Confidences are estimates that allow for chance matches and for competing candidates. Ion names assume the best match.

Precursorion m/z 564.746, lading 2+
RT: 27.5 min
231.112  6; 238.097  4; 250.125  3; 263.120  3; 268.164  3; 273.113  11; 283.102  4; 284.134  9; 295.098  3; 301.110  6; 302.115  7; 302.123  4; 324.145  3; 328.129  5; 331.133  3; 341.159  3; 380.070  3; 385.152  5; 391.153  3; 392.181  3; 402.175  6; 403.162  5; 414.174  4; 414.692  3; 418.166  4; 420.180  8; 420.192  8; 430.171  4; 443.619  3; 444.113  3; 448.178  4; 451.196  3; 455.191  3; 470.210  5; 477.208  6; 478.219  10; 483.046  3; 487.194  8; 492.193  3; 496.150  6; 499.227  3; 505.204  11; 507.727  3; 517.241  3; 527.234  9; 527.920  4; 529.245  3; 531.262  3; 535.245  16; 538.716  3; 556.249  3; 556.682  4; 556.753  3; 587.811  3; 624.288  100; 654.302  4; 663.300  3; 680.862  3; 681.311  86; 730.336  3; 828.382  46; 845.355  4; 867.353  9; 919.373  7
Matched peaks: 284.134 (y(2)), 470.210 (y(3)), 527.234 (y(4)), 624.288 (y(5)), 681.311 (y(6)), 341.159 (y(6)²⁺), 828.382 (y(7)), 414.692 (y(7)²⁺), 507.727 (y(9)²⁺), 301.110 (b(4)), 448.178 (b(5)), 505.204 (b(6)), 845.355 (b(9)), 283.102 (b(4)-H2O), 430.171 (b(5)-H2O), 487.194 (b(6)-H2O), 477.208 (a(6)), 324.145 (int. WH), 478.219 (int. PGWH)
ID: GGGEFGPGWHQ 99%
Elemental formula: C51H65N15O15 | Calculated mass: 1127.4785 Da | Backbone bonds with an ion: 7 of 10 | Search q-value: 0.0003 | Protein: Prolyl endopeptidase family (CCNA_03801, A0A0H3CCK4) | Location: 563-573 | Protein's organism: Caulobacter vibrioides | Cleavage: one end was not made by the enzyme

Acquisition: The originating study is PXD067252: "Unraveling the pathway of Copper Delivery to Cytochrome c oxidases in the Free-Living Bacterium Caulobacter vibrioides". Sample: Caulobacter vibrioides NA1000. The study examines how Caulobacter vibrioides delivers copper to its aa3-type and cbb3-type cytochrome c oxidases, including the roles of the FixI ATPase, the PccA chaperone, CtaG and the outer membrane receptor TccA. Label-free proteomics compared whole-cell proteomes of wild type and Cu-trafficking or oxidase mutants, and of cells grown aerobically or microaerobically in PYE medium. Washed cell pellets lysed by pressure disruption with 0.01% SDS; FASP with DTT/iodoacetamide and overnight trypsin digestion; nanoElute C18 25 cm nano-LC coupled to timsTOF Pro, DDA-PASEF, Mascot search. Cleavage enzyme: trypsin. Tandem mass spectra were obtained on timsTOF Pro.